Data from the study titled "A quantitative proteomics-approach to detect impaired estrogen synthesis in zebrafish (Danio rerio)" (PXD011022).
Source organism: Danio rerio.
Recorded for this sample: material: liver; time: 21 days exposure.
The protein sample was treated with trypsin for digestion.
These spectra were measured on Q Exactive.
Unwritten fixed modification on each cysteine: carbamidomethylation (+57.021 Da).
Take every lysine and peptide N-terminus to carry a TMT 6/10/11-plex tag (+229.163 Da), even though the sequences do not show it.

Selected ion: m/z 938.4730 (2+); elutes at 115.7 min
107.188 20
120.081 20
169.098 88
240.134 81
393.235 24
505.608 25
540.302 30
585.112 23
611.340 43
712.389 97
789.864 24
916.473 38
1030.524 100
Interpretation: YFATFGNLSSPAAIMG [fairly high]
Formula: C84[13C]4H131N18[15N]O24S; Matched intensity: 85%; Order not fixed by the main ion series: F5-G6, L8-G16
Annotated peaks: 393.24 -> b1+, 540.30 -> b2+, 611.34 -> b3+, 712.39 -> b4+, 916.47 -> b6+, 1030.52 -> b7+, 169.10 -> internal PA, 240.13 -> internal PAA, 120.08 -> immonium F